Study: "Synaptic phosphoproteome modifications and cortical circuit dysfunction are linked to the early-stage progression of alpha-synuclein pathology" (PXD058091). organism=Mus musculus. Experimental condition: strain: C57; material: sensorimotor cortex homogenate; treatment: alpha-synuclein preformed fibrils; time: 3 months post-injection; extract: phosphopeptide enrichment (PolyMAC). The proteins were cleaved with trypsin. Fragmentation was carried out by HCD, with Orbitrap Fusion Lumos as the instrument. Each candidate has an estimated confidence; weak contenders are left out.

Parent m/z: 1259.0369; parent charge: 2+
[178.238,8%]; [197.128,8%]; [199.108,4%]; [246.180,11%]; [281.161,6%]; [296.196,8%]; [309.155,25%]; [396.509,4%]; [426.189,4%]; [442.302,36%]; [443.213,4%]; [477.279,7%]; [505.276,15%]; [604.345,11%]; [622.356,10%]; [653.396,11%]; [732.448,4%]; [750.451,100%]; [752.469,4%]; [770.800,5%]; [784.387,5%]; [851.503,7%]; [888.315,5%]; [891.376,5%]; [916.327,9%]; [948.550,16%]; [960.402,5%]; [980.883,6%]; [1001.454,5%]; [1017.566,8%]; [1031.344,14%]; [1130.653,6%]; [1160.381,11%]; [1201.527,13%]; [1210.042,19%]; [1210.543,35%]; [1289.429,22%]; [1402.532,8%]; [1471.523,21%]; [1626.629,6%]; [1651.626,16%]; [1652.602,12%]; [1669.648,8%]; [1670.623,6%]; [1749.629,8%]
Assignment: SNSQC[+57.0215]DSHDEEIS[+79.9663]PTPPNPVVK, 99%
Calculated monoisotopic mass: 2516.0527 Da; Precursor mass error: +2.6 ppm
Peak assignments: {"197.13": "int. PV", "199.11": "int. PT", "246.18": "y2", "296.20": "int. PVV", "309.16": "int. PPN", "442.30": "y4", "505.28": "int. PPNPV", "604.35": "int. PPNPVV", "653.40": "y6", "750.45": "y7", "851.50": "y8", "916.33": "b8", "948.55": "y9", "1017.57": "y10-98", "1031.34": "b9", "1130.65": "y11-98", "1160.38": "b10", "1210.04": "precursor-98^2", "1210.54": "precursor-98^2 isotope", "1289.43": "b11", "1402.53": "b12", "1471.52": "b13-98", "1669.65": "b15-98", "1749.63": "b15-18"}